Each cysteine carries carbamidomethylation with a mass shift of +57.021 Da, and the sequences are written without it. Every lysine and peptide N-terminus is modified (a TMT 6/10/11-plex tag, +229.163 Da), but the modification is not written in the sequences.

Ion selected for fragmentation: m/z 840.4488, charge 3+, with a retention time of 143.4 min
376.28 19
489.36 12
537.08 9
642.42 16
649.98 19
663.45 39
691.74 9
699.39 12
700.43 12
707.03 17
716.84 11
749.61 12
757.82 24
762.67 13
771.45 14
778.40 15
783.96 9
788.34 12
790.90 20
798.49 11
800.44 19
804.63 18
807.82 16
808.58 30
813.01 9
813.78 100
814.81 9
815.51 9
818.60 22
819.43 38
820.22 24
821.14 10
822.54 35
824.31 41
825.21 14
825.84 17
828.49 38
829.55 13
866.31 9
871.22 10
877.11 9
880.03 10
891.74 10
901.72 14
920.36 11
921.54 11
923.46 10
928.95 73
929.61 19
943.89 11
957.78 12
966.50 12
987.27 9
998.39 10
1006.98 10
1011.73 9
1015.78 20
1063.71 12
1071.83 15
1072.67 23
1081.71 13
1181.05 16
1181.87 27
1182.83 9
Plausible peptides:
1. QLTVERTPEEESIDWTK, 99%
Modifications: only the fixed ones | Formula: C105[13C]8H181N25[15N]2O37 | Precursor error: -3.0 ppm | Matched intensity: 21% | Cleavages seen: 8 of 16 | Specificity: one end was not made by the enzyme
Ion assignments: 376.28 is y1 +K | 663.45 is y3 +WT | 778.40 is y4 +D | 1081.71 is y16²⁺ | 800.44 is b5 | 642.42 is b9²⁺ | 707.03 is b10²⁺ +E | 771.45 is b11²⁺ +E | 928.95 is b14²⁺ +SID | 1072.67 is b16²⁺ or y16-H2O²⁺

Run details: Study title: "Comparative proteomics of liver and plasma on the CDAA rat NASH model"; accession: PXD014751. Derived from Rattus norvegicus. Peptides were generated by digestion with trypsin. The mass spectrometer used was Orbitrap Fusion Lumos, with CID as the fragmentation method. MS2 resolution: low (0.5 m/z tolerance).